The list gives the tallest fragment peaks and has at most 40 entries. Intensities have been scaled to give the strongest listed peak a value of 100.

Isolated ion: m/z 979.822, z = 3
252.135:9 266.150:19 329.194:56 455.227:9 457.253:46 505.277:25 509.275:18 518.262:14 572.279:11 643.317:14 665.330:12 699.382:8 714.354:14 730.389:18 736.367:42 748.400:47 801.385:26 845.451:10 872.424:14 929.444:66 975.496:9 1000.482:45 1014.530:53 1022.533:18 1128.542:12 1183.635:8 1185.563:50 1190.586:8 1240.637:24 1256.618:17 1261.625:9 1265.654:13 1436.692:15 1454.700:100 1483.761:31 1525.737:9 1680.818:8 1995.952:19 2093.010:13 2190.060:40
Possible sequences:
- AATPPAPAAPPPPEFAPTAGQAGASAADGAPGR: 0.99
PTMs: none | Elemental formula: C129H197N37O42 | Calculated monoisotopic mass: 2936.4417 Da | Explained intensity: 78% | Bonds covered: 18 of 32 | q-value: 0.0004 | From protein: Serine protease HhoA (hhoA2, A0ABY3Z3X9) | Organism: Streptomyces rimosus | Observed mass: 2936.444 Da | Residues the ladder does not order: A1-A6, P7-A9, P12-E14, P17-A19, G29-A30, P31-R33
Ion assignments: 266.150: int. PPA, 329.194: y3, 455.227: int. PTAGQ, 457.253: y5, 505.277: int. PPAPAA, 509.275: b6, 518.262: int. PPPPE, 572.279: y6, 643.317: y7, 665.330: int. PPPPEF, 714.354: y8, 730.389: b9-H2O, 748.400: b9, 801.385: y9, 845.451: b10, 872.424: y10, 929.444: y11, 1000.482: y12, 1128.542: y13, 1185.563: y14, 1265.654: b14, 1436.692: y17-H2O, 1454.700: y17, 1483.761: b16, 1525.737: y18, 1995.952: y22, 2093.010: y23, 2190.060: y24

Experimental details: The specimen is from Streptomyces rimosus subsp. rimosus. Experimental condition: material: cells. Digestion of the proteins employed trypsin. Spectra from Q Exactive HF. Note that fragments of known charge are reported as if singly charged.